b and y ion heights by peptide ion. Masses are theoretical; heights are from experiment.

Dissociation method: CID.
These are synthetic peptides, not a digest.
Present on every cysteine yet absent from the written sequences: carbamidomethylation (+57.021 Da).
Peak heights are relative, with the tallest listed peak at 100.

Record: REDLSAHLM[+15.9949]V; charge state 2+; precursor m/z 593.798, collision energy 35
922.474 [26%](b8)  901.445 [1%](y8)  809.390 [35%](b7)  786.418 [8%](y7)  673.334 [5%](y6)
672.331 [15%](b6)  601.294 [3%](b5)  586.302 [4%](y5)  535.258 [100%](b9++)  515.265 [9%](y4)
514.262 [3%](b4)  461.741 [41%](b8++)  405.199 [41%](b7++)  401.178 [14%](b3)  378.206 [13%](y3)
286.151 [1%](b2)  265.122 [10%](y2)

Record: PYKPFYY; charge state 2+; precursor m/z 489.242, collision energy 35
880.424 [45%](y6)  796.403 [50%](b6)  717.361 [68%](y5)  633.340 [25%](b5)  589.266 [25%](y4)
440.716 [2%](y6++)  398.705 [100%](b6++)  389.218 [22%](b3)  345.145 [29%](y2)  317.173 [1%](b5++)
261.123 [25%](b2)  182.081 [30%](y1)

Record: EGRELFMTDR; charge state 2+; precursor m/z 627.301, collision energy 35
1124.552 [2%](y9)  1079.483 [49%](b9)  964.456 [4%](b8)  911.429 [11%](y7)  863.408 [7%](b7)
782.387 [11%](y6)  732.367 [6%](b6)  669.302 [12%](y5)  585.299 [7%](b5)  562.779 [100%](y9++)
540.245 [2%](b9++)  534.269 [3%](y8++)  522.234 [11%](y4)  482.731 [1%](b8++)  472.215 [4%](b4)
391.194 [5%](y3)  366.687 [1%](b6++)  343.172 [5%](b3)  290.146 [1%](y2)

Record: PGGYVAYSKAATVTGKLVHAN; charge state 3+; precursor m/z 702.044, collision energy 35
1265.652 [9%](b13)  1181.664 [6%](y12)  1166.584 [6%](b12)  1110.627 [12%](y11)  1065.536 [12%](b11)
1039.589 [15%](y10)  1004.037 [59%](y20++)  994.499 [9%](b10)  986.536 [88%](b20++)  975.526 [35%](y19++)
951.018 [76%](b19++)  947.015 [18%](y18++)  938.542 [59%](y9)  923.462 [26%](b9)  882.488 [62%](b18++)
865.483 [100%](y17++)  839.473 [91%](y8)  832.954 [15%](b17++)  815.949 [91%](y16++)  795.367 [18%](b8)
780.431 [65%](y15++)  776.412 [32%](b16++)  738.426 [53%](y7)  712.364 [3%](b15++)  708.335 [35%](b7)
683.854 [24%](b14++)  681.404 [56%](y6)  655.383 [15%](y13++)  633.330 [18%](b13++)  591.336 [9%](y12++)
583.796 [12%](b12++)  555.817 [12%](y11++)  553.309 [21%](y5)  545.272 [47%](b6)  533.272 [12%](b11++)
520.298 [15%](y10++)  497.753 [6%](b10++)  474.235 [53%](b5)  469.775 [6%](y9++)  462.235 [3%](b9++)
440.225 [9%](y4)  420.240 [15%](y8++)  375.166 [47%](b4)  341.157 [24%](y3)  212.103 [6%](b3)

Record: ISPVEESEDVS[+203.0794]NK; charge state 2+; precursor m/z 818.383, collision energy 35
1375.611 [2%](b11)  1239.522 [8%](y9)  1110.480 [7%](y8)  1085.500 [33%](b10)  986.431 [10%](b9)
981.437 [8%](y7)  894.405 [6%](y6)  871.404 [7%](b8)  765.362 [10%](y5)  761.841 [2%](y12++)
742.362 [5%](b7)  718.325 [100%](y11++)  655.330 [12%](b6)  650.336 [5%](y4)  551.267 [17%](y3)
526.287 [10%](b5)  447.706 [7%](y6++)  397.245 [5%](b4)  261.156 [3%](y2)

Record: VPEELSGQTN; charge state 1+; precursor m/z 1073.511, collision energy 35
974.443 [15%](y9)  941.457 [55%](b9)  877.390 [1%](y8)  840.410 [100%](b8)  748.347 [11%](y7)
712.351 [15%](b7)  655.330 [28%](b6)  619.305 [21%](y6)  568.298 [34%](b5)  506.221 [12%](y5)
455.214 [9%](b4)  326.171 [2%](b3)